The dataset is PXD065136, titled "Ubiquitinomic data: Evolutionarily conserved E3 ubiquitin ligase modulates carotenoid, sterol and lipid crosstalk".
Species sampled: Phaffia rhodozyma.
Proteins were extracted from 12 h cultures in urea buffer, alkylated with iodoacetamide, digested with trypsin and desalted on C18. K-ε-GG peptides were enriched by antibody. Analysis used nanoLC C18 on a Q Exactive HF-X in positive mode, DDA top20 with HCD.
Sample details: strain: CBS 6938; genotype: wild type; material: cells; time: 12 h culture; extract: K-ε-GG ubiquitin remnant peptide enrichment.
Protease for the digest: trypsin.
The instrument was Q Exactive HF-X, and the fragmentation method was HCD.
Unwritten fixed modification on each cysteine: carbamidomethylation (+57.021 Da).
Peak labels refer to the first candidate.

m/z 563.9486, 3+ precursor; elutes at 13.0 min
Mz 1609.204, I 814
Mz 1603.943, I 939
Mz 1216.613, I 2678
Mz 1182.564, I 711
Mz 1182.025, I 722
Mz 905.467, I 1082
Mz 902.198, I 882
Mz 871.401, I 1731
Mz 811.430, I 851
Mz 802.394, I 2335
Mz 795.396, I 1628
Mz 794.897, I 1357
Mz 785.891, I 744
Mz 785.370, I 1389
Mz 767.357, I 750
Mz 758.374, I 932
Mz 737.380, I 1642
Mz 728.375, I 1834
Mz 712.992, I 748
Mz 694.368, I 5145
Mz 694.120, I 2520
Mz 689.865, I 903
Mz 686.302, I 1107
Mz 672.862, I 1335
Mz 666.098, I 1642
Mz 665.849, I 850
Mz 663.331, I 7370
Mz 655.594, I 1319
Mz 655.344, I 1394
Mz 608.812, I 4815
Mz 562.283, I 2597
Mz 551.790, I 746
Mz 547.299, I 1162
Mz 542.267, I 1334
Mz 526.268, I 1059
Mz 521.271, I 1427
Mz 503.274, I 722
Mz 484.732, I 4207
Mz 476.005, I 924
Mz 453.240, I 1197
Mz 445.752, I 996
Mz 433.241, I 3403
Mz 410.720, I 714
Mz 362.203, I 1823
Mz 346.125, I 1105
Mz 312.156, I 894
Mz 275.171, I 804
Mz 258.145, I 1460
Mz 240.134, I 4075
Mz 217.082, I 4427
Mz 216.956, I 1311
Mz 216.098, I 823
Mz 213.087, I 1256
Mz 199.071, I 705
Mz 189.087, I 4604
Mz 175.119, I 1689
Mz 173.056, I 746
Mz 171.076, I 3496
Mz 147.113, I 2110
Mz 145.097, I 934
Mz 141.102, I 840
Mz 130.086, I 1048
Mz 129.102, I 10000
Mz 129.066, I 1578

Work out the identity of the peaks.
147.113 (y1), 275.171 (y2), 362.203 (y3), 433.241 (y4), 562.283 (y5), 663.331 (y6), 905.467 (y7), 453.240 (y7(2+)), 1216.613 (y10), 608.812 (y10(2+)), 672.862 (y11(2+)), 737.380 (y12(2+)), 794.897 (y13(2+)), 217.082 (b2), 346.125 (b3), 686.302 (b6), 785.370 (b7), 129.102 (y1-18), 130.086 (y1-17), 258.145 (y2-17), 728.375 (y12-18(2+)), 785.891 (y13-18(2+)), 199.071 (b2-18), 767.357 (b7-18), 189.087 (a2), 213.087 (internal PD), 216.098 (internal SQ), 312.156 (internal PDV), 655.344 (internal PDVK(+114.04)T), 795.396 (y13(2+) isotope)

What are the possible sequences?
TDEKPDVK(+114.04)TEASQK
Certainty: confident

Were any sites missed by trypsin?
No missed sites.